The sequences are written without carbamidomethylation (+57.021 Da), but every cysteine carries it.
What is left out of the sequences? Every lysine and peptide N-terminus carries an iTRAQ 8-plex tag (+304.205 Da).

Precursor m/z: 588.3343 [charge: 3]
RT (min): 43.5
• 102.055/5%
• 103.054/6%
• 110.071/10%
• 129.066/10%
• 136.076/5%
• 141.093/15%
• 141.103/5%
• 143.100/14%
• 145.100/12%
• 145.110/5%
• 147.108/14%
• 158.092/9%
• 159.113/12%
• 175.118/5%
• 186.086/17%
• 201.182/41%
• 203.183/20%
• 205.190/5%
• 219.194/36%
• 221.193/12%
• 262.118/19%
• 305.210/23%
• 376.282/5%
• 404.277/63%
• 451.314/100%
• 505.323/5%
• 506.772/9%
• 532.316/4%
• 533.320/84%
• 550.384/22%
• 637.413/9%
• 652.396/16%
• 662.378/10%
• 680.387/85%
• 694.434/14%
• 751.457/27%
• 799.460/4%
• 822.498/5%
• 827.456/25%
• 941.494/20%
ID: VEFFNAGGSVK (99%)
Calculated mass: 1761.9875 Da
Bond coverage: 10 of 10
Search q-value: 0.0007
Observed mass: 1761.981 Da
Assigned peaks: y1 451.31, b3 680.39, b2 533.32, b1 404.28, y5 751.46, b4 827.46, intact tag 305.21, y2 550.38, b5 941.49, int. FN 262.12, int. NA 186.09, a3 652.40, y4 694.43, b3-H2O 662.38, int. AG 129.07, int. NA-CO 158.09, y3 637.41, a2 505.32, immonium E 102.06, a1 376.28, y6 822.50, a4 799.46

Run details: Organism(s): Prorocentrum donghaiense. Sample details: material: cells; medium: K medium in filtered seawater (30 psu); itraq mix: 19, 22, 25 and 28 °C, two biological replicates each. Digestion: trypsin. Run on Q Exactive, fragmented with HCD.